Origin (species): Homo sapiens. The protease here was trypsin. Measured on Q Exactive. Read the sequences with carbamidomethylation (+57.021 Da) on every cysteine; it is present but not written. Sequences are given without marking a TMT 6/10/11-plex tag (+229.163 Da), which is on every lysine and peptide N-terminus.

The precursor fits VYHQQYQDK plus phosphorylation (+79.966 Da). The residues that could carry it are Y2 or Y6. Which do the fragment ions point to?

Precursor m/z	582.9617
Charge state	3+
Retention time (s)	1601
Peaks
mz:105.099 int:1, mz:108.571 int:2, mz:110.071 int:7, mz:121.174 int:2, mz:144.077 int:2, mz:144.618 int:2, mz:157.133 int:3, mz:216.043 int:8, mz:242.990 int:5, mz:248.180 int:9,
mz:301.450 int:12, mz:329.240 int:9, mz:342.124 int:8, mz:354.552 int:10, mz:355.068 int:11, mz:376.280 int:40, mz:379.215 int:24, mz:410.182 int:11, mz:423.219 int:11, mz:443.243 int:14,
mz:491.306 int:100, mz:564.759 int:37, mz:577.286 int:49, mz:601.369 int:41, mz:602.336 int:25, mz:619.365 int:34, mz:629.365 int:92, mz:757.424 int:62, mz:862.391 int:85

The modification must be on Y6, not on Y2, to fit b3 at 629.365, b4 at 757.424 and y4 at 862.391. site: Y6 | peptide: VYHQQY(+79.97)QDK.

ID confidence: 0.99
Assigned peaks:
110.071,Imm-H
216.043,Imm-Y(ph)
329.240,b1
376.280,y1
379.215,b4++
443.243,b5++
491.306,y2
564.759,b6++
577.286,parent-NH3+++
601.369,a3
602.336,y3-NH3
619.365,y3
629.365,b3
757.424,b4
862.391,y4